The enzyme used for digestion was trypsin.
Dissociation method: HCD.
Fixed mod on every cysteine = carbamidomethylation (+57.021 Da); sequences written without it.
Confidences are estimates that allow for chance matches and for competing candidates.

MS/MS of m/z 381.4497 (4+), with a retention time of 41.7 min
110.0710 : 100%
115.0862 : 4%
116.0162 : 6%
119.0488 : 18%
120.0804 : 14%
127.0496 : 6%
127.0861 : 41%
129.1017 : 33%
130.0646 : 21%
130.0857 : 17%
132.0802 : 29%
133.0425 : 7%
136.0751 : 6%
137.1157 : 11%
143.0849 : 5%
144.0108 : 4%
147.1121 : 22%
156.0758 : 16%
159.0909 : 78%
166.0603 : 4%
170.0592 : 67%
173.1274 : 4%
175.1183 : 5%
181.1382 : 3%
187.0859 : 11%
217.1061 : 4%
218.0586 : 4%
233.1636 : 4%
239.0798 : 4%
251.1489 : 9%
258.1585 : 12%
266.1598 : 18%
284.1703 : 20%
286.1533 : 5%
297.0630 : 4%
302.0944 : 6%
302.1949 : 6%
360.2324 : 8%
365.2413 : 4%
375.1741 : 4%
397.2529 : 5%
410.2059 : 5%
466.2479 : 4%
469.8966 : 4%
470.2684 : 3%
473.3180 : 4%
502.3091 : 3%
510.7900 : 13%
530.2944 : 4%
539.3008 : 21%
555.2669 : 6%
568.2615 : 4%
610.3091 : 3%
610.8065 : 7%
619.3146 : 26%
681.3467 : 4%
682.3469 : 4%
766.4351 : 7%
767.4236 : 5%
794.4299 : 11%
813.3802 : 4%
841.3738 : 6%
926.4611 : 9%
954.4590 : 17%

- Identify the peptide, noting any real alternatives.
  VWCGPRPCLLHK - firm, 99%

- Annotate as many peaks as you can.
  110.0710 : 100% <imm H>
115.0862 : 4% <?>
116.0162 : 6% <?>
119.0488 : 18% <?>
120.0804 : 14% <?>
127.0496 : 6% <?>
127.0861 : 41% <?>
129.1017 : 33% <y_1-H2O>
130.0646 : 21% <?>
130.0857 : 17% <y_1-NH3>
132.0802 : 29% <?>
133.0425 : 7% <imm C(cam)>
136.0751 : 6% <?>
137.1157 : 11% <?>
143.0849 : 5% <?>
144.0108 : 4% <?>
147.1121 : 22% <y_1>
156.0758 : 16% <?>
159.0909 : 78% <imm W>
166.0603 : 4% <?>
170.0592 : 67% <?>
173.1274 : 4% <?>
175.1183 : 5% <?>
181.1382 : 3% <?>
187.0859 : 11% <?>
217.1061 : 4% <?>
218.0586 : 4% <CG internal>
233.1636 : 4% <?>
239.0798 : 4% <?>
251.1489 : 9% <LH internal>
258.1585 : 12% <a_2>
266.1598 : 18% <y_2-H2O>
284.1703 : 20% <y_2>
286.1533 : 5% <b_2>
297.0630 : 4% <?>
302.0944 : 6% <?>
302.1949 : 6% <?>
360.2324 : 8% <?>
365.2413 : 4% <?>
375.1741 : 4% <?>
397.2529 : 5% <y_3>
410.2059 : 5% <?>
466.2479 : 4% <?>
469.8966 : 4% <?>
470.2684 : 3% <?>
473.3180 : 4% <?>
502.3091 : 3% <?>
510.7900 : 13% <y_8(2+)>
530.2944 : 4% <?>
539.3008 : 21% <y_9(2+)>
555.2669 : 6% <?>
568.2615 : 4% <?>
610.3091 : 3% <?>
610.8065 : 7% <y_10-NH3(2+)>
619.3146 : 26% <y_10(2+)>
681.3467 : 4% <?>
682.3469 : 4% <?>
766.4351 : 7% <?>
767.4236 : 5% <y_6>
794.4299 : 11% <?>
813.3802 : 4% <?>
841.3738 : 6% <?>
926.4611 : 9% <?>
954.4590 : 17% <?>

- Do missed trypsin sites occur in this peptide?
  Missed sites: 0.

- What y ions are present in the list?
  y1, y2, y3, y6, y8, y9 and y10.

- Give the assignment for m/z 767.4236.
  m/z 767.4236 is identified as y_6, representing the last 6 residues (PCLLHK), charge 1+.